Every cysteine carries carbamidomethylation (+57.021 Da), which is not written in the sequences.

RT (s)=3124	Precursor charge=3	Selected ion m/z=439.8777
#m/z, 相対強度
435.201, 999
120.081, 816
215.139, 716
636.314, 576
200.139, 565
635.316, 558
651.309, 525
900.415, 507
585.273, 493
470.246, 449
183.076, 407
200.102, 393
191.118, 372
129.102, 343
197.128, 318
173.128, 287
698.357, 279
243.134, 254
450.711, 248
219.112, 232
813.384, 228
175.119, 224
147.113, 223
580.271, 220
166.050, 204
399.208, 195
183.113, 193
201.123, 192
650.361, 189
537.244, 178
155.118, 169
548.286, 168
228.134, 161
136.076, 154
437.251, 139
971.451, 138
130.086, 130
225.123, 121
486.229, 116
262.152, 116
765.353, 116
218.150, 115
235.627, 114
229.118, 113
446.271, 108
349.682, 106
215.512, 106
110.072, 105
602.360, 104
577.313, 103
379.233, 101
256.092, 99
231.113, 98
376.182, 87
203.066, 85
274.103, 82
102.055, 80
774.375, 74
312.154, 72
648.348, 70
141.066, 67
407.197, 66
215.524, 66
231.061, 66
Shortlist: {"AQFASDLDAHSR": "high, 99%"}
Bonds covered: 10 of 11
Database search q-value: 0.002
Measured neutral mass: 1316.611 Da
Order taken from the database: A1-Q2
Assigned peaks:
110.072: imm(H)
120.081: imm(F)
175.119: y1
183.076: b2-NH3
200.102: b2
235.627: y4++
256.092: int ASD-H2O
262.152: y2
274.103: int ASD
349.682: y6++
399.208: y3
407.197: y7++
450.711: y8++
470.246: y4
486.229: y9++
585.273: y5
698.357: y6
813.384: y7
900.415: y8
971.451: y9

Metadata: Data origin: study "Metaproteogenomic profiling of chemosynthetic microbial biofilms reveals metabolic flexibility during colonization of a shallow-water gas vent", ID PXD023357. The sample: organism: microbial mat metagenome (Epsilon- and Gammaproteobacteria); material: filamentous microbial biofilm; setting: shallow-water marine gas vent, about 3 m depth; extract: total protein, Laemmli buffer and urea, in-gel trypsin digest; method: label-free nanoLC-MS/MS, C18, Q Exactive HF, data-dependent acquisition. Protease for the digest: trypsin.